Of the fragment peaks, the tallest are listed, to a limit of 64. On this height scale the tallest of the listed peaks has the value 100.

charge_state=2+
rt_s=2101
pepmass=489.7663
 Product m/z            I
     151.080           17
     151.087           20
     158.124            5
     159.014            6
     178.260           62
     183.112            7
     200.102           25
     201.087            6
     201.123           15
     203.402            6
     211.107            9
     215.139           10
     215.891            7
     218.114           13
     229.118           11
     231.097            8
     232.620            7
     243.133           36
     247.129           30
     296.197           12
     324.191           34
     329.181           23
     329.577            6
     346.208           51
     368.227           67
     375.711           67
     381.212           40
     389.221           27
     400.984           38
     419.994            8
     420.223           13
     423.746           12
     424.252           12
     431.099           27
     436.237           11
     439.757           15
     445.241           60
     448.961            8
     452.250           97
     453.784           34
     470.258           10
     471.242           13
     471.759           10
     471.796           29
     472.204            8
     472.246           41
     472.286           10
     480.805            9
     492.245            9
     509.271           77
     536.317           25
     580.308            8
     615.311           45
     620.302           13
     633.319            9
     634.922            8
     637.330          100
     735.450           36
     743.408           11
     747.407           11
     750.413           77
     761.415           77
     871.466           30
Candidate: EVIGAYKQA (confident)
Elemental formula: C44H71N11O14
Precursor error: -0.2 ppm
Matched intensity: 58%
Organism: Homo sapiens
Marked peaks:
- 200.102: y2-18
- 201.087: y2-17
- 201.123: a2
- 211.107: b2-18
- 218.114: y2
- 229.118: b2
- 324.191: b3-18
- 329.181: y3-17
- 346.208: y3
- 375.711: y7^2+
- 381.212: b7^2+
- 420.223: internal-YKQ
- 436.237: b8-18^2+
- 445.241: b8^2+
- 452.250: b5-18
- 470.258: b5
- 492.245: y4-17
- 509.271: y4
- 580.308: y5
- 615.311: b6-18
- 620.302: y6-17
- 633.319: b6
- 637.330: y6
- 743.408: b7-18
- 750.413: y7
- 761.415: b7
- 871.466: b8-18

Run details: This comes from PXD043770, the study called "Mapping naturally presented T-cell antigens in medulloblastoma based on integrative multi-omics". The sample analysed here came from Homo sapiens. Sample details: material: brain tumor tissue; clinical group: medulloblastoma; extract: HLA class I immunoprecipitation (W6/32). Measurement was carried out with no protease digestion. Recorded with CID fragmentation (instrument: Orbitrap Fusion Lumos).